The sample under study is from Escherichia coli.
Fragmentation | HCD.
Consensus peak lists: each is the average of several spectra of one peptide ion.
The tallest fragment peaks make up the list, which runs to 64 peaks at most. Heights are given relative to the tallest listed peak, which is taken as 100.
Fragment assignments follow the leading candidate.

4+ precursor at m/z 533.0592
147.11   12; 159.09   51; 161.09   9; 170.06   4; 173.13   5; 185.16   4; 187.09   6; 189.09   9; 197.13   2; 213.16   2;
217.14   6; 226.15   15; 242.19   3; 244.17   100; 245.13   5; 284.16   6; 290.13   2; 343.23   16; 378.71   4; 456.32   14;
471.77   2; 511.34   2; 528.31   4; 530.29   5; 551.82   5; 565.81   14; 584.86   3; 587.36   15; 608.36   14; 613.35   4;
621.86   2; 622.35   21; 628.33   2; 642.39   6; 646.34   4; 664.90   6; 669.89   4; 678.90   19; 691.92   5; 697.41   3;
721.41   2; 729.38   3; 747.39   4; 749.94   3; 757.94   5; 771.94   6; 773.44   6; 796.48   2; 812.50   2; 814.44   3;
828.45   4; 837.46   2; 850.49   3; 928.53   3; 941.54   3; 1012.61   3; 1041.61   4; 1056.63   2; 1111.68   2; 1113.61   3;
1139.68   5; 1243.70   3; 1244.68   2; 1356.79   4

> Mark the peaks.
{"y1": 147.11, "imm. W": 159.09, "a2": 161.09, "internal-IV-CO": 185.16, "b2": 189.09, "internal-VP": 197.13, "internal-IV": 213.16, "internal-MI-CO": 217.14, "y2-H2O": 226.15, "internal-LK": 242.19, "y2": 244.17, "internal-MI": 245.13, "b3-H2O": 284.16, "y3": 343.23, "y6-NH3++": 378.71, "y4": 456.32, "b10++": 530.29, "b11++": 565.81, "y5": 587.36, "b12-H2O++": 613.35, "b12++": 622.35, "b6-H2O": 628.33, "y11++": 642.39, "b6": 646.34, "b13-H2O++": 669.89, "b13++": 678.90, "y12++": 691.92, "b7-H2O": 729.38, "b7": 747.39, "b14++": 771.94, "y6": 773.44, "b15++": 837.46, "y15++": 850.49, "b12": 1243.70, "b13": 1356.79}

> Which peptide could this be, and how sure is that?
TSLKDTTVGRAILWMIVPK
Confidence in the match: 99%

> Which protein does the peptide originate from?
DNA-directed RNA polymerase subunit beta' (rpoC, P0A8T7), residues 567 to 585.

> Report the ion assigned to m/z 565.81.
The identity of the m/z 565.81 peak is b11++: the first 11 residues (TSLKDTTVGRA), charge 2+.

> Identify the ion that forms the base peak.
The m/z 244.17 peak is y2, meaning the last 2 residues (PK), charge 1+.

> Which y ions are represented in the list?
y1, y2, y3, y4, y5, y6, y11, y12 and y15.